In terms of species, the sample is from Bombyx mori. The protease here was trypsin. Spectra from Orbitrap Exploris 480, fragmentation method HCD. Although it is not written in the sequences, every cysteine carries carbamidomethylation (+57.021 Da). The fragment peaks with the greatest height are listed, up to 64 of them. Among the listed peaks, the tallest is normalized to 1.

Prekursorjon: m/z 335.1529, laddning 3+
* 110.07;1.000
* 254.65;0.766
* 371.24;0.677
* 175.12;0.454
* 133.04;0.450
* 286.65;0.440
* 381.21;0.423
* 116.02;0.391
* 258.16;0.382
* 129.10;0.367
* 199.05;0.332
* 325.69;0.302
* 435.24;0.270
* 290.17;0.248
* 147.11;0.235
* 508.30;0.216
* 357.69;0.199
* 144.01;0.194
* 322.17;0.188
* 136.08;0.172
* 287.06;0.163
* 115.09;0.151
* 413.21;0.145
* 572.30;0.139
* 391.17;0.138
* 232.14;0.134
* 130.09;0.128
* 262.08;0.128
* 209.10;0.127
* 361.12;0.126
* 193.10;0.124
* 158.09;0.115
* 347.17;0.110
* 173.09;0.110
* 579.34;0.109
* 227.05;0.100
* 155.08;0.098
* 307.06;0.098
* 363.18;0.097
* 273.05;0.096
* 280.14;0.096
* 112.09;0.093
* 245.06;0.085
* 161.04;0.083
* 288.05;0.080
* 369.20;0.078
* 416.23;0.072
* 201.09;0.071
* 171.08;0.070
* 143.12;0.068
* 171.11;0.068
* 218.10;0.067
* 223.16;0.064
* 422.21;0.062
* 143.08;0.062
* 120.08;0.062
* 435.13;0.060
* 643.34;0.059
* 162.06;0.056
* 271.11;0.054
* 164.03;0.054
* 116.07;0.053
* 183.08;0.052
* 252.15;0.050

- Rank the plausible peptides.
    CEAAHLM[Oxidation]R, 99%

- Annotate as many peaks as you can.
  110.07 imm(H)
112.09 imm(R-NH3)
133.04 a1+
158.09 y1-NH3+
175.12 y1+
254.65 y4-CH4SO++
258.16 y2-CH4SO+
262.08 a2+
280.14 internal AAH
286.65 y4++
290.17 y5-CH4SO++
322.17 y5++
325.69 y6-CH4SO++
357.69 y6++
361.12 b3+
371.24 y3-CH4SO+
413.21 y7-H2O++
422.21 y7++
435.24 y3+
508.30 y4-CH4SO+
572.30 y4+
579.34 y5-CH4SO+
643.34 y5+

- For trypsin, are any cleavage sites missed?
  No missed cleavages.

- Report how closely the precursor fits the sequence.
  Theory gives m/z 335.1531; the error is then -0.6 ppm.